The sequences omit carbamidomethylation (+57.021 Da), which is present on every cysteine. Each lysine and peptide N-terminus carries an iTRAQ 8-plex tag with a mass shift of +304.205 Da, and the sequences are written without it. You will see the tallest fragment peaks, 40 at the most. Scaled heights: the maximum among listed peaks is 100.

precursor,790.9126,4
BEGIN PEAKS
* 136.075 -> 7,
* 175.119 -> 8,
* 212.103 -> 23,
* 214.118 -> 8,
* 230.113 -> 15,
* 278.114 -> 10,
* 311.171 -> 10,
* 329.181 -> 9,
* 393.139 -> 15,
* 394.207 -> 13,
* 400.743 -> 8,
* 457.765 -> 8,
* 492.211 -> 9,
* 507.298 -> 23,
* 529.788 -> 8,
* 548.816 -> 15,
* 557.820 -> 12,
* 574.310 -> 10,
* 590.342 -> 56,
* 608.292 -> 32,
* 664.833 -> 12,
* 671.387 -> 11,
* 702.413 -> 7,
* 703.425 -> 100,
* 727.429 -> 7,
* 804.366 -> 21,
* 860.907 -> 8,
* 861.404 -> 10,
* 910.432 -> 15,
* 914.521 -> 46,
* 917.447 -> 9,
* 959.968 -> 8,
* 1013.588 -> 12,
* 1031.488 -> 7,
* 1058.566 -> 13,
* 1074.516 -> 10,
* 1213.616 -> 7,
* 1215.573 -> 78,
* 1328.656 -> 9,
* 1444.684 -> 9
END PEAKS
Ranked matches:
1. GLDIPNVTQVVNYDLPSNIDDYVHR (99%)
Modifications: only the fixed ones
Bond coverage: 14 of 24
Measured neutral mass: 3159.621 Da
Peak assignments:
136.075 Imm-Y
175.119 y1
212.103 int. PN
214.118 int. NV
230.113 int. TQ
278.114 int. NY
311.171 int. PNV
329.181 int. VTQ
393.139 int. NYD
492.211 int. VNYD
574.310 y4
590.342 b3
608.292 y10(2+)
664.833 y11(2+)
703.425 b4
804.366 y6
860.907 y14(2+)
861.404 y14(2+)+i
910.432 y15(2+)
914.521 b6
917.447 y7
959.968 y16(2+)
1013.588 b7
1031.488 y8
1074.516 y18(2+)
1215.573 y10
1328.656 y11

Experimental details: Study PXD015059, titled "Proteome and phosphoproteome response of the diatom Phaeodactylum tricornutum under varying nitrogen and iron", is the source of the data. The sample was taken from Phaeodactylum tricornutum. The diatom Phaeodactylum tricornutum was grown under varying iron levels over a diel cycle, or under short-term nitrogen changes with different nitrogen sources. The proteome and phosphoproteome were profiled with iTRAQ labelling to find phosphorylation changes tied to nutrient status. The sample: material: cells. Enzymatic digestion was performed using trypsin. The experiment used LTQ Orbitrap Velos as its mass spectrometer.